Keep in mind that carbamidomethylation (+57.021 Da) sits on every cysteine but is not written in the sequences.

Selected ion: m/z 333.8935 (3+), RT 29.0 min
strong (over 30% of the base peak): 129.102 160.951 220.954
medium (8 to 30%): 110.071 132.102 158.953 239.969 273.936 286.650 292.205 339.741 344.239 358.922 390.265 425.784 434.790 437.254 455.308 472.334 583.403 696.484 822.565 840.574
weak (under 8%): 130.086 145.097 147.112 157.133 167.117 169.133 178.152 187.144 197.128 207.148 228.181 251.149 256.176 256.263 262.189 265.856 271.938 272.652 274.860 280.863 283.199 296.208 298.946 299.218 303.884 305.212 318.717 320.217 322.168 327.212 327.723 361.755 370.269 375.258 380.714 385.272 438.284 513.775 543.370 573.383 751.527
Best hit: RVAKKLTAL
Estimated confidence: secure
Chemical formula: C45H86N14O11
Theoretical neutral mass: 998.6600 Da
Error: -1.4 ppm
Matched intensity: 22%
Bond coverage: 6 of 8
Protein: WD repeat-containing protein 35 (WDR35, Q9P2L0)
Residues: 455-463
Order not shown by the fragments: R1-V2, T7-A8
Assigned peaks: 132.102 y1 | 228.181 a2 | 256.176 b2 | 283.199 b5-H2O++ | 292.205 b5++ | 299.218 a3 | 327.212 b3 | 339.741 b6-H2O++ | 390.265 b7-H2O++ | 425.784 b8-H2O++ | 434.790 b8++ | 438.284 b4-NH3 | 455.308 b4 | 583.403 b5 | 696.484 b6

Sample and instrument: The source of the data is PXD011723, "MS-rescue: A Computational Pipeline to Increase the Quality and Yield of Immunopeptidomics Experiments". Taxon: Homo sapiens. Digestion protocol: none (no protease). Tandem mass spectra were obtained on Orbitrap Fusion Lumos.